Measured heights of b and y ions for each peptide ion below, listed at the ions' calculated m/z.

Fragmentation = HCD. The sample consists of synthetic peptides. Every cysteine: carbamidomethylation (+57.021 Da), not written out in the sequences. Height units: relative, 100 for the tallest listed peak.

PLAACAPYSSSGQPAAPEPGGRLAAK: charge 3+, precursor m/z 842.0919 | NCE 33
147.113 3 y1
211.144 23 b2
218.150 2 y2
282.181 29 b3
353.218 17 b4
385.238 18 y8^2
402.271 2 y4
449.759 1 y9^2
498.285 8 y10^2
513.249 13 b5
533.804 6 y11^2
584.286 32 b6
615.394 2 y6
617.849 7 y13^2
672.415 4 y7
681.339 5 b7
769.468 84 y8
840.937 1 y18^2
844.402 10 b8
898.510 7 y9
931.434 6 b9
970.995 8 y20^2
995.563 100 y10
1006.513 2 y21^2
1018.466 4 b10
1066.600 21 y11
1105.498 2 b11
1137.637 11 y12
1157.566 2 y24^2
1162.520 2 b12
1234.690 48 y13
1290.578 6 b13
1362.749 1 y14
1419.770 2 y15
1506.802 2 y16
1593.834 2 y17
1680.866 1 y18

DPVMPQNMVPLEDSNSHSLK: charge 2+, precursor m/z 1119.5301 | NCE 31
147.113 1 y1
213.087 7 b2
312.155 55 b3
347.229 2 y3
443.196 15 b4
484.288 3 y4
540.249 2 b5
571.320 2 y5
613.804 1 y11^2
772.395 11 y7
782.350 2 b7
887.422 6 y8
898.436 25 y16^2
913.391 6 b8
963.956 11 y17^2
1012.459 8 b9
1016.464 4 y9
1062.017 8 y19^2
1129.548 2 y10
1226.601 100 y11
1325.670 16 y12
1456.710 6 y13
1570.753 7 y14
1795.864 32 y16
1926.905 2 y17

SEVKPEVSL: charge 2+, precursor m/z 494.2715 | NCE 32
132.102 71 y1
217.082 71 b2
219.134 100 y2
316.150 16 b3
318.202 3 y3
335.674 1 b6^2
385.208 2 b7^2
428.724 2 b8^2
444.245 5 b4
541.298 16 b5
544.298 37 y5
670.341 35 b6
672.393 20 y6
769.409 37 b7
771.461 28 y7
856.441 14 b8
900.504 1 y8

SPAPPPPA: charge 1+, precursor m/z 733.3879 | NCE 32
185.092 5 b2
187.108 9 y2
256.129 6 b3
284.160 44 y3
353.182 9 b4
381.213 56 y4
450.235 4 b5
478.266 100 y5
549.303 4 y6

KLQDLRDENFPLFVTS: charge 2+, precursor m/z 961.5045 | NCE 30
207.098 15 y2
242.186 2 b2
306.166 1 y3
370.245 2 b3
453.234 2 y4
485.272 8 b4
556.788 4 b9^2
630.323 37 b10^2
663.371 14 y6
678.849 46 b11^2
735.391 100 b12^2
754.457 3 b6
808.925 92 b13^2
810.440 2 y7
858.459 51 b14^2
869.484 5 b7
908.983 12 b15^2
998.527 4 b8
1112.569 7 b9
1259.638 22 b10
1469.775 5 b12
1616.843 1 b13

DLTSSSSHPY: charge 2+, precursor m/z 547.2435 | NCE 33
182.081 32 y1
229.118 86 b2
279.134 75 y2
330.166 17 b3
416.193 16 y3
417.198 3 b4
433.188 3 y8^2
456.707 3 b9^2
503.225 7 y4
590.257 17 y5
591.262 4 b6
677.289 62 y6
678.294 13 b7
764.321 82 y7
865.369 100 y8